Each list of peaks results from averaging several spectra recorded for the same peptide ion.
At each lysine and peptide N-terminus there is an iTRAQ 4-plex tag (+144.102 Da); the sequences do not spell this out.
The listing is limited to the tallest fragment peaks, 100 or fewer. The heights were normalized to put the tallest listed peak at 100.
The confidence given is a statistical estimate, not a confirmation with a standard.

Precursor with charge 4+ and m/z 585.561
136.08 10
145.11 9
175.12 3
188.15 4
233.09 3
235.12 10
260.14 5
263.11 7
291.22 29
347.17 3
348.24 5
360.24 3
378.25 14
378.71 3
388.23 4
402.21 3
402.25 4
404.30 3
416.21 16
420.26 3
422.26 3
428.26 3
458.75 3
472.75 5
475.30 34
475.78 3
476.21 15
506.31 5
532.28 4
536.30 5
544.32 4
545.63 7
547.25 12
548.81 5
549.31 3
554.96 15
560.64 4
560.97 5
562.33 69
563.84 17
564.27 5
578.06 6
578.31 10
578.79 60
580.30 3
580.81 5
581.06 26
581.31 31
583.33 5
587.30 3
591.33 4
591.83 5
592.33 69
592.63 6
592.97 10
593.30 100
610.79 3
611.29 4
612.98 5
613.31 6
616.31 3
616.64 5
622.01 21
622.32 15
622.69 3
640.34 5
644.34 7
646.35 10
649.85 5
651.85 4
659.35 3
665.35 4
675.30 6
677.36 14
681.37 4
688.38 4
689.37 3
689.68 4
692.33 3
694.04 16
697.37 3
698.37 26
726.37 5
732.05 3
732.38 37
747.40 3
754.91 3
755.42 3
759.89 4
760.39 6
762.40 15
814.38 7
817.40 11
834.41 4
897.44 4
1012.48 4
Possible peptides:
#1 DSEAQRLPDSFKDSPSK	99%
PTMs: only the fixed ones
Elemental formula: C92[13C]9H163N26[15N]3O34
Matched intensity: 65%
Backbone bonds with an ion: 15 of 16
Fragment matches: tag ion (145.11), b1 (260.14), y1 (291.22), b2 (347.17), y2-H2O (360.24), y2 (378.25), int. KD (388.23), b6++ (416.21), b7++ (472.75), y3 (475.30), b3 (476.21), y4-H2O (544.32), b4 (547.25), y7++ (548.81), y7++ iso1 (549.31), b12+++ (554.96), y4 (562.33), b9++ (578.79), precursor-H2O++++ (581.06), precursor-NH3++++ (581.31), y8-H2O++ (583.33), y8++ (592.33), b13+++ (593.30), y14+++ (622.01), y9++ (649.85), y5-H2O (659.35), b5 (675.30), y5 (677.36), y10-H2O++ (689.37), y16+++ (694.04), y10++ (698.37), y11++ (754.91), y11++ iso1 (755.42), b6-NH3 (814.38), int. PDSFKD (834.41)

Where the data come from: Organism: Plasmodium falciparum. Fragmentation | HCD.